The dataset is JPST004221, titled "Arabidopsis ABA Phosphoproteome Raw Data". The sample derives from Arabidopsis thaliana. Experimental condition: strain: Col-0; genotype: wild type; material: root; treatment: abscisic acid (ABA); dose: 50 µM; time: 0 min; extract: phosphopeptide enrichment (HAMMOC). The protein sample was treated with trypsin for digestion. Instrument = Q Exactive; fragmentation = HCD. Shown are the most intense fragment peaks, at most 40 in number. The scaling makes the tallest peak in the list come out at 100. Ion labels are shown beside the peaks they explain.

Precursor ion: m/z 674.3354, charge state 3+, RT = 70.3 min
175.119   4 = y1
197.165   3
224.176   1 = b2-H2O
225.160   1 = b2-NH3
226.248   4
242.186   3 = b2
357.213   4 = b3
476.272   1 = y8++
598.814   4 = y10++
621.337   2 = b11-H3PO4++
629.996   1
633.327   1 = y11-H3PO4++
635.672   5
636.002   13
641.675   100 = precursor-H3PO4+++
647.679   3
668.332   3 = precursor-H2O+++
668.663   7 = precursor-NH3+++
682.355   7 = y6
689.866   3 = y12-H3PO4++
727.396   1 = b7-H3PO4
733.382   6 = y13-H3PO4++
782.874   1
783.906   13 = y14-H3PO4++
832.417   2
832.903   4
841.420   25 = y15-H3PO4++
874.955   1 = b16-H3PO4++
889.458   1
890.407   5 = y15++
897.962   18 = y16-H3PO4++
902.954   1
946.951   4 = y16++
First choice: KLDTSLS[Phospho]MNLRPPPSER
Est. probability: 98%
Close rivals: n/a
Modified residues: phosphorylation on S7
Molecular formula: C82H142N25O30PS
Theoretical neutral mass: 2019.9813 Da
Matched intensity: 85%
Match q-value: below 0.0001
Precursor neutral mass: 2019.984 Da
Order not shown by the fragments: T4-S7, M8-N9, L10-R11, P12-E16